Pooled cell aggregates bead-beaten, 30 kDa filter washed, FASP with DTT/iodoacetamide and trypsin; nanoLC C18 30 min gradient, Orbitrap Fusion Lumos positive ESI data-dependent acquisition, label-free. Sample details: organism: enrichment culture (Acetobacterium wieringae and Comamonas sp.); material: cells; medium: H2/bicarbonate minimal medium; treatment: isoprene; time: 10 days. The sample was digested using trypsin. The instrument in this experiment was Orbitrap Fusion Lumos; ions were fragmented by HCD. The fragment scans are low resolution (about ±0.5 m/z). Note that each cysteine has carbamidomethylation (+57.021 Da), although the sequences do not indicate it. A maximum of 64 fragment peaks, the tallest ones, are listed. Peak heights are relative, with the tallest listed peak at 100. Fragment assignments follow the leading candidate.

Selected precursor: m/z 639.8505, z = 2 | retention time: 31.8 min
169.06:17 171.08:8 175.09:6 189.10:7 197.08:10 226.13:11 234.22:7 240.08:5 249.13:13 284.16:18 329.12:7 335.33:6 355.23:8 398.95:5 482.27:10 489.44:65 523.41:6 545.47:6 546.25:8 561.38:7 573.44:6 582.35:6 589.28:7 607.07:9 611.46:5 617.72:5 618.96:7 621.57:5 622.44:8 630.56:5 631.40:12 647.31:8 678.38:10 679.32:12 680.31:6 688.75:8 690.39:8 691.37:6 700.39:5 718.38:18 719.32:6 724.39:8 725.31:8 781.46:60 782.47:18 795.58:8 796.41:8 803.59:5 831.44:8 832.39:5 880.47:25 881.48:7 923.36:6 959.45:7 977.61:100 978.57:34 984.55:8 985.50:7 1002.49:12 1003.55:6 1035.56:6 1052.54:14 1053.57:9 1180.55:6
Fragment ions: y5 (561.38), y6 (724.39), y7 (781.46), y8 (880.47), y9 (977.61), y9^2+ (489.44), b2 (189.10), b7 (718.38), y9-H2O (959.45), b2-H2O (171.08), b3-H2O (284.16), b7-H2O (700.39), a7 (690.39), b7 iso1 (719.32), y7 iso1 (782.47), y8 iso1 (881.48), y9 iso1 (978.57)
Rank 1: STIPVGYTEAIK
P(correct): 99%
Modifications: none | Molecular formula: C58H95N13O19 | Matched intensity: 52% | Bond coverage: 6 of 11 | Neutral mass: 1277.686 Da | Order not shown by the fragments: S1-T2, T8-K12